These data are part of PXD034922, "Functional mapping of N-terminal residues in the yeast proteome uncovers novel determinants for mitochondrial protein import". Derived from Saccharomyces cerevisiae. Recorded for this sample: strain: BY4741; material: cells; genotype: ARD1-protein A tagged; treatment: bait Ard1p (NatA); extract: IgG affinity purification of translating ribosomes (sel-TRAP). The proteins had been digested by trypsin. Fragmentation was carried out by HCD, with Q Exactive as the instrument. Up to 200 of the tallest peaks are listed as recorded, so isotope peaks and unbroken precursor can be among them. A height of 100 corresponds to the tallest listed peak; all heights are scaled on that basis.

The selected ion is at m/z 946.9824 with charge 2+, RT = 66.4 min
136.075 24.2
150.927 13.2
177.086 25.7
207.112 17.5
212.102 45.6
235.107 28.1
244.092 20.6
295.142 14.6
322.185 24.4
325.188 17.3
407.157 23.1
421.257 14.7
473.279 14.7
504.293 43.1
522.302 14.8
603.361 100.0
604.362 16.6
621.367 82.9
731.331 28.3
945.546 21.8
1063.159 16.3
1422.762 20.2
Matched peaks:
136.075 immonium Y
177.086 y2
207.112 FS-CO internal
212.102 PN internal
235.107 FS internal
244.092 QD internal
295.142 FF internal
322.185 b3
325.188 PNL internal
407.157 YQD internal
421.257 b4
473.279 b9 2+
504.293 b5-H2O
522.302 b5
603.361 b6-H2O
604.362 b6-H2O isotope
621.367 b6
731.331 PNLYQD internal
1422.762 b13
Interpretation: LAHVTVPNLYQDAFFSA
Certainty: 0.90
PTMs: none | Formula: C89H129N21O25 | Precursor mass error: +1.8 ppm | Share of listed intensity explained: 92% | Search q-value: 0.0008 | Source protein: N-alpha-acetyltransferase NAT5 (NAT5, Q08689) | Position in protein: 22-38 | Protein's organism: Saccharomyces cerevisiae | Neutral mass: 1891.950 Da | Termini: one end was not made by the enzyme